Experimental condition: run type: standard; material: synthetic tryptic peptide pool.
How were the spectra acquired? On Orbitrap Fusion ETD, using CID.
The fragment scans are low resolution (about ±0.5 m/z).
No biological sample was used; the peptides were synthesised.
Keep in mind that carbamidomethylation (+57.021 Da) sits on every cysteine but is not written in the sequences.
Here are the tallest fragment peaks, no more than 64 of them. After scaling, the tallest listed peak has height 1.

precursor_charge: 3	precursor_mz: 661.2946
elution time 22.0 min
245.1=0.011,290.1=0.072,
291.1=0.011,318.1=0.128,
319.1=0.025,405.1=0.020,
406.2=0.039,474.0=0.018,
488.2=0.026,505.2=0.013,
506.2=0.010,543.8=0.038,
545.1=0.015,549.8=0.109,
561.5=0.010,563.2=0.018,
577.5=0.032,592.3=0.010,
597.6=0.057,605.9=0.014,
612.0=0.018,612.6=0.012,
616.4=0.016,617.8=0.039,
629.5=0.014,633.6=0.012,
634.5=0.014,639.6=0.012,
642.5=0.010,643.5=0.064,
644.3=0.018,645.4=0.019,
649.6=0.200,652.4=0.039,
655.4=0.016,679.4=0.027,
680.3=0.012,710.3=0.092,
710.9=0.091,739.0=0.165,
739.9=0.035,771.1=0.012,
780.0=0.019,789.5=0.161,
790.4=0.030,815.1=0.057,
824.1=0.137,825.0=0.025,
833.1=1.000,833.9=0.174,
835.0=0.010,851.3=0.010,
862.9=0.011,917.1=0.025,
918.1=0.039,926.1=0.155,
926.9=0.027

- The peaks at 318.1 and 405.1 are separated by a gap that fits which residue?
  The observed gap, 87.0, agrees with the residue mass of serine (S), 87.0.

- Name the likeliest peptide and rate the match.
  MWSTGPEARDGDSSVSSGR (very strong)

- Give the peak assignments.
  290.1 is a2, 318.1 is b2, 405.1 is b3, 406.2 is y4, 549.8 is y17-H2O 3+, 597.6 is y12 2+, 617.8 is y18 3+, 652.4 is b12 2+, 679.4 is y7, 680.3 is y7 iso1, 710.3 is y14 2+, 739.0 is y15 2+, 789.5 is y16 2+ or b7, 824.1 is y17-H2O 2+ or b16-NH3 2+, 833.1 is y17 2+, 917.1 is y18-H2O 2+, 926.1 is y18 2+

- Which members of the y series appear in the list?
  y4, y7, y12, y14, y15, y17 and y18.

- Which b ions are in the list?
  b2, b3 and b12.